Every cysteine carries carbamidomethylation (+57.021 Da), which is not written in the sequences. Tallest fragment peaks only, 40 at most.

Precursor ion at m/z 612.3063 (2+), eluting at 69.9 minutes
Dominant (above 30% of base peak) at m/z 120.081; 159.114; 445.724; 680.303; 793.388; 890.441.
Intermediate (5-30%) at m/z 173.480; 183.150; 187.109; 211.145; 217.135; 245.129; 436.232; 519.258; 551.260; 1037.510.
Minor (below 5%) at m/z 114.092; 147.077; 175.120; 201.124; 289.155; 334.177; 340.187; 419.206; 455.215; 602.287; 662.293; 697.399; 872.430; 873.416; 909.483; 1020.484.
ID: SVFPIEDFNR
Match probability: 0.99
Elemental formula: C56H82N14O17
Precursor error: -0.2 ppm
Protein match: DNA-directed RNA polymerase subunit beta (rpoB, Q727C7)
Protein positions: 51-60
Residues whose order the peaks leave open: S1-V2, F8-N9
Peak annotations:
- 120.08: F immonium
- 159.11: a2
- 175.12: y1
- 183.15: int(PI-28)
- 187.11: b2
- 211.15: int(PI)
- 217.14: int(FP-28)
- 245.13: int(FP)
- 334.18: b3
- 340.19: int(PIE)
- 419.21: y3-17
- 436.23: y3
- 445.72: y7^2+
- 455.22: int(PIED)
- 519.26: y8^2+
- 551.26: y4
- 602.29: int(PIEDF)
- 662.29: y5-18
- 680.30: y5
- 793.39: y6
- 872.43: y7-18
- 873.42: y7-17
- 890.44: y7
- 1020.48: y8-17
- 1037.51: y8

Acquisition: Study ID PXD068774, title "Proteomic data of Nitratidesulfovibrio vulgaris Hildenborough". Source species: Nitratidesulfovibrio vulgaris str. Hildenborough. Experimental condition: strain: Hildenborough DSM 644; material: whole cell pellet; treatment: no sulfamethoxazole; dose: 0 µM; medium: hydrogen, acetate, sulfate; time: day 31, late stationary phase; extract: tryptic digest of crude extract. Digestion of the proteins employed trypsin. Peptides were fragmented with HCD and the spectra were recorded on Orbitrap Fusion.